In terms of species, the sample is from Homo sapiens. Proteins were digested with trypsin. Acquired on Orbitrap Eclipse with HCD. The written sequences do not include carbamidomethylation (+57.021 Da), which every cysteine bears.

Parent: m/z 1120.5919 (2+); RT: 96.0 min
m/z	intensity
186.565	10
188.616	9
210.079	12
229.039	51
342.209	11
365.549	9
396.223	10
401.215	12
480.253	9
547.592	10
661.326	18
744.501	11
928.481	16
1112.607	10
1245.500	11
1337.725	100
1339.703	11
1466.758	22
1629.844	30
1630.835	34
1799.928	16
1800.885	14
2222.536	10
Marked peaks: 401.215: y3 +PER, 661.326: y5 +PY, 928.481: y8 +GPL, 1112.607: y10 +AL, 1337.725: y13 +PGA, 1629.844: y15 +YE, 1799.928: y17 +GL, 1466.758: b17, 480.253: b7-H2O, 1630.835: y15 iso1
Suggested sequence: LGAGAAGLYEPGAALGPLPYPER
Reliability: 90%
Next best: none found
Modifications: none
Elemental formula: C103H158N26O30
Error: +2.5 ppm
Bond coverage: 8 of 22
Protein: SH3 and multiple ankyrin repeat domains protein 3 (SHANK3, Q9BYB0)
Protein positions: 938-960
Taxon: Homo sapiens
Neutral mass: 2239.169 Da
Residues the ladder does not order: L1-A6, G7-L8, Y9-E10, P11-A13, A14-L15, G16-P17, P19-Y20, P21-R23